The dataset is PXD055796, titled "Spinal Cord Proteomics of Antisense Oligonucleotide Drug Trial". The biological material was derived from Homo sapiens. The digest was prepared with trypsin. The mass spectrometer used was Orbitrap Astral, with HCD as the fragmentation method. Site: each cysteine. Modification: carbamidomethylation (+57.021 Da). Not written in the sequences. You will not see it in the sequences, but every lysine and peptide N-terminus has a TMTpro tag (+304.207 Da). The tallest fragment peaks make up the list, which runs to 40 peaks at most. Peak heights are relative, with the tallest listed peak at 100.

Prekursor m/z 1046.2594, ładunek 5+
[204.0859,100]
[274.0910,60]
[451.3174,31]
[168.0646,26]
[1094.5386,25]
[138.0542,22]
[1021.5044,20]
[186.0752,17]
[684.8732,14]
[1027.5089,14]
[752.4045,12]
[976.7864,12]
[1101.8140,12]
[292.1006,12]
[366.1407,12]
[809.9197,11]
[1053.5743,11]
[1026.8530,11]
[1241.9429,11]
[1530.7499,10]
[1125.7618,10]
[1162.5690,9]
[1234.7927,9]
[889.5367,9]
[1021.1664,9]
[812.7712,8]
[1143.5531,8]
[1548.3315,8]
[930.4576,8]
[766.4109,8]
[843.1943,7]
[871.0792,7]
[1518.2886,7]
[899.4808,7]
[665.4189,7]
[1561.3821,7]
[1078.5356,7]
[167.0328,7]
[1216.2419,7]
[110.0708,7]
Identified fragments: y1 +K (451.3174); y3 +DV (665.4189); b6 (889.5367); b10++ (684.8732); b11++ +Y (766.4109); b12++ +S (809.9197); y17-NH3++ (1143.5531); HexNAc fragment (138.0542); HexNAc-2H2O (168.0646); HexNAc-H2O (186.0752); HexNAc (204.0859); NeuAc-H2O (274.0910); NeuAc (292.1006); HexHexNAc (366.1407); Y0+++ (1026.8530); Y1+++ (1094.5386); Y3+++ (1216.2419); Imm-H (110.0708)
Plausible peptides:
* DGSIVIHNLDYSDNGTFTCDVK, glycosylated (about 2148 Da of glycan, composition uncertain), taking the precursor as the M+1 isotope peak (strong)
Measured neutral mass: 5226.261 Da